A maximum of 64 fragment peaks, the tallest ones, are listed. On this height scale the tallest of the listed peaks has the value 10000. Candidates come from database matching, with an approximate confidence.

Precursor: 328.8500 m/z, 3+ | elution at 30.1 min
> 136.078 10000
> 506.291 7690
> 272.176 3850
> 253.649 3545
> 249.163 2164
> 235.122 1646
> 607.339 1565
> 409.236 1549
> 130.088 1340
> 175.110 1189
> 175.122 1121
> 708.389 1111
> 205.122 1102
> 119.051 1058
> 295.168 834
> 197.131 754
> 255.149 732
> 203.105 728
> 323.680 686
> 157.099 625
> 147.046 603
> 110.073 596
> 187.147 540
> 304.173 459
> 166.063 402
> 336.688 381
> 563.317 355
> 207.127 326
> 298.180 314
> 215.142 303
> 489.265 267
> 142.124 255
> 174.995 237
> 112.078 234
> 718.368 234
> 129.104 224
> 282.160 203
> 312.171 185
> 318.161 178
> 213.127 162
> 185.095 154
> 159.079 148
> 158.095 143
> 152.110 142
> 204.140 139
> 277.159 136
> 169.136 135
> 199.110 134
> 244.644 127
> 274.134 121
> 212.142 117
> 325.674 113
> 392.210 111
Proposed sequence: YLTTPHPR 0.99
PTMs: none; Calculated mass: 983.5189 Da; Bond coverage: 6 of 7; Precursor neutral mass: 983.528 Da; Residues whose order the peaks leave open: Y1-L2
Explained peaks:
136.078 → immonium Y
506.291 → y4
272.176 → y2
253.649 → y4++
249.163 → a2
235.122 → int PH
607.339 → y5
409.236 → y3
175.110 → int TT-CO
175.122 → y1
708.389 → y6
205.122 → y3++
295.168 → y5-H2O++
197.131 → int LT-H2O
255.149 → y2-NH3
203.105 → int TT
110.073 → immonium H
187.147 → int LT-CO
304.173 → y5++
207.127 → int PH-CO
215.142 → int LT
489.265 → y4-NH3
185.095 → int TT-H2O
158.095 → y1-NH3
277.159 → b2
199.110 → int TP
392.210 → y3-NH3

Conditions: Sample species: Homo sapiens. The data were collected using HCD fragmentation.